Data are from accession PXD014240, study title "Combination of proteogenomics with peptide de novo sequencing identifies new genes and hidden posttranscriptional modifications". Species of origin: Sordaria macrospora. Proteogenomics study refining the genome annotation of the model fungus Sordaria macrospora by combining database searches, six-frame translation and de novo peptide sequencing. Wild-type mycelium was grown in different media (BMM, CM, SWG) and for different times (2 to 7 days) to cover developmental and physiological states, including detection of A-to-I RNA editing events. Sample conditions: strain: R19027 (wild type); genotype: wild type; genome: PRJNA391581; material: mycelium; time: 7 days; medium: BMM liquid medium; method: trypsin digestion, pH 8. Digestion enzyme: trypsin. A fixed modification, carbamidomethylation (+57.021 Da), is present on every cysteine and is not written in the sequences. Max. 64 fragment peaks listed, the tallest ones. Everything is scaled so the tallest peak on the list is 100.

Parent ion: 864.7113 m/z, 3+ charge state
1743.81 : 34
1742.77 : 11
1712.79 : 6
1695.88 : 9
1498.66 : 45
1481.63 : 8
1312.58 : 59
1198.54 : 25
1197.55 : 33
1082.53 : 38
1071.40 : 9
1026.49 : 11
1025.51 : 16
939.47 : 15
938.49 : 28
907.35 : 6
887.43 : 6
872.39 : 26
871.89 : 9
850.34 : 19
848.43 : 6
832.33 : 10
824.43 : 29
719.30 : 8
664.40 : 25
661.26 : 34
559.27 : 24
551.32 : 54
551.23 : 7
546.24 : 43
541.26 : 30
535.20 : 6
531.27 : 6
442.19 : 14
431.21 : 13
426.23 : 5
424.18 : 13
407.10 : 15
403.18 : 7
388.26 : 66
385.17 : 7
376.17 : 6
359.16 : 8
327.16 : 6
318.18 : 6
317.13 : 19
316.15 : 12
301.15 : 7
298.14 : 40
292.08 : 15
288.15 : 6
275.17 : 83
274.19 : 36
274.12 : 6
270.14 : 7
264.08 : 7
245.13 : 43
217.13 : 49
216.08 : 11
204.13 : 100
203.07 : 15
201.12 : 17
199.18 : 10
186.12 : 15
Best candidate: DSISGVCMPFWDDGSNCLYLAGK, 99%
Modified residues: only the fixed ones; Precursor error: -0.4 ppm; Matched intensity: 77%; Backbone bonds with an ion: 17 of 22; Protein's organism: Sordaria macrospora; Observed mass: 2591.112 Da
Assigned peaks: 186.12 y(2)-H2O; 201.12 int SI; 203.07 b(2); 204.13 y(2); 217.13 int PF-CO; 245.13 int PF; 264.08 int CM-CO; 274.12 int CL; 275.17 y(3); 288.15 a(3); 292.08 int CM; 298.14 b(3)-H2O; 316.15 b(3); 317.13 int GVC; 376.17 int MPF; 385.17 b(4)-H2O; 388.26 y(4); 403.18 b(4); 431.21 int PFW; 442.19 b(5)-H2O; 531.27 a(6); 541.26 b(6)-H2O; 546.24 int PFWD; 551.23 int NCLY; 551.32 y(5); 559.27 b(6); 661.26 int PFWDD; 664.40 y(6); 719.30 b(7); 824.43 y(7); 832.33 b(8)-H2O; 850.34 b(8); 871.89 y(15)²⁺; 1025.51 y(9); 1082.53 y(10); 1197.55 y(11); 1312.58 y(12); 1481.63 y(13)-NH3; 1498.66 y(13); 1742.77 y(15)